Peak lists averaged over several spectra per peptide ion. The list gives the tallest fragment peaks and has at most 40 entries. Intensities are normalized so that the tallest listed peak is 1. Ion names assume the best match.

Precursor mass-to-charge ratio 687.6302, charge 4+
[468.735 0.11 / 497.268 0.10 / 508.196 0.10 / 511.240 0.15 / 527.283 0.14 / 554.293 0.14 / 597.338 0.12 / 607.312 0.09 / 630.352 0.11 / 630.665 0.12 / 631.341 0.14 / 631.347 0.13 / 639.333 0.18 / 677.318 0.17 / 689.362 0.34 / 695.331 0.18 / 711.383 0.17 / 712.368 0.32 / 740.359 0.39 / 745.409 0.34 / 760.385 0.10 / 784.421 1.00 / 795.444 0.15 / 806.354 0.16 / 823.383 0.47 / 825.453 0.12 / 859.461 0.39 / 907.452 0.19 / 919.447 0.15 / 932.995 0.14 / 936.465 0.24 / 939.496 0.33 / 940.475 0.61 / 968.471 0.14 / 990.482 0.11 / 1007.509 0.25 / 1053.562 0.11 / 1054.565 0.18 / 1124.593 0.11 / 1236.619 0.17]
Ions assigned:
y6: 630.35
y8: 784.42
b12^2: 639.33
b14^2: 745.41
b16^2: 859.46
b17^2: 933.00
Leading candidate: KKPAQHFSNPAAVIVEFVPGATVPSR
Assignment confidence: 60%
Not ruled out: none in contention

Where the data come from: The sample analysed here came from Zea mays. The technique used to fragment the peptides was CID.